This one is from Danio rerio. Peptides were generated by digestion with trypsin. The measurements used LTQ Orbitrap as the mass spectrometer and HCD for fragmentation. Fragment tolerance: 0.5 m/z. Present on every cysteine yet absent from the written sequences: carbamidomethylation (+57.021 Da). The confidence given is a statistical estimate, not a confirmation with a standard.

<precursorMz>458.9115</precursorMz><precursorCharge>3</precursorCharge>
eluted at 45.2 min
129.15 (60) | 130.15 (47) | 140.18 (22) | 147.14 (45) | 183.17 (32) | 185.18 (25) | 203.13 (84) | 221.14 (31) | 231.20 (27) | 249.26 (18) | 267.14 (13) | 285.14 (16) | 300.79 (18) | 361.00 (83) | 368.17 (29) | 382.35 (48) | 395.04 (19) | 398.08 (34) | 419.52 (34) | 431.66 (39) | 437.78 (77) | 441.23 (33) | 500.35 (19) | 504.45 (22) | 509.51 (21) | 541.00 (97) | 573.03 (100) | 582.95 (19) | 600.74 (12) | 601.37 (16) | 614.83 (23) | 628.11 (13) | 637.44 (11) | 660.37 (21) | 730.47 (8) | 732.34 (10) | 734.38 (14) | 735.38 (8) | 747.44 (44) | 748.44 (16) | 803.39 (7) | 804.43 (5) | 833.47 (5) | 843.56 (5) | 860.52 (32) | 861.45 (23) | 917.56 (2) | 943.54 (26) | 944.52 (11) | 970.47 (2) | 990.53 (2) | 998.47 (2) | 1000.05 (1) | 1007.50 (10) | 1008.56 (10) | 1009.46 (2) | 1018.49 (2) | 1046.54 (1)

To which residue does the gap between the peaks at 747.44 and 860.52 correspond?
The match is leucine or isoleucine (L/I): gap 113.08, residue mass 113.08.

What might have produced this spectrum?
1. TEHM[+15.9949]LSFRPIK, probability 99%

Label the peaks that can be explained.
129.15 is y(1)-H2O, 147.14 is y(1), 203.13 is a(2), 221.14 is y(5)³⁺, 231.20 is b(2), 368.17 is b(3), 382.35 is y(9)³⁺, 431.66 is b(7)²⁺, 504.45 is y(8)²⁺, 573.03 is y(9)²⁺, 614.83 is b(10)²⁺, 637.44 is y(10)²⁺, 660.37 is y(5), 730.47 is y(6)-NH3, 747.44 is y(6), 748.44 is y(6) M+1, 843.56 is y(7)-NH3, 860.52 is y(7), 1007.50 is y(8), 1018.49 is b(8)

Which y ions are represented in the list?
y1, y5, y6, y7, y8, y9 and y10.

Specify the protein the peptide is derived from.
Beta-crystallin A2 (cryba2b, Q45FX9), residues 89 to 99; number of other genes with the same peptide: 1.